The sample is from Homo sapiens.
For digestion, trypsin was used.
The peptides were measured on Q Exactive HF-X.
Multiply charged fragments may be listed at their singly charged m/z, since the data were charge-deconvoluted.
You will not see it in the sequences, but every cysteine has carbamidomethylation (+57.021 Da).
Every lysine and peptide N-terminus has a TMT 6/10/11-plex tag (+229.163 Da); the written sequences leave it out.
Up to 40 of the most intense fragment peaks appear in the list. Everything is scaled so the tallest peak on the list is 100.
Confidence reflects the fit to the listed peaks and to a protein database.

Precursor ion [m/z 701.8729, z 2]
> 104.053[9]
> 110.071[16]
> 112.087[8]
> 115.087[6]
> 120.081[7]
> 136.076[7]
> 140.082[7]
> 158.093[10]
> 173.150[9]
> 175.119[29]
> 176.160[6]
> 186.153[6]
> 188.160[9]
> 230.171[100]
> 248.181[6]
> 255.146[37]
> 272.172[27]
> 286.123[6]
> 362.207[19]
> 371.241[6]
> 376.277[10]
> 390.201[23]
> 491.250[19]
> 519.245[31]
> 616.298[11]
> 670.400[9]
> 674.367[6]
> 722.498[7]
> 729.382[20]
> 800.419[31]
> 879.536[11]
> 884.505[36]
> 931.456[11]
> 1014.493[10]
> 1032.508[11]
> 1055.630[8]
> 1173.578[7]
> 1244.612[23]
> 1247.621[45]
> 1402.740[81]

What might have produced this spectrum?
- CEPIAMTVPR - secure, 99%

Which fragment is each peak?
{"M immonium": 104.053, "R-NH3 immonium": 112.087, "y1-NH3": 158.093, "y1": 175.119, "tag ion": 230.171, "y2-NH3": 255.146, "y2": 272.172, "a1": 362.207, "y3": 371.241, "b1": 390.201, "a2": 491.250, "b2": 519.245, "b3": 616.298, "y6": 674.367, "b4": 729.382, "b5": 800.419, "y8": 884.505, "b6": 931.456, "b7-H2O": 1014.493, "b7": 1032.508, "p": 1402.740}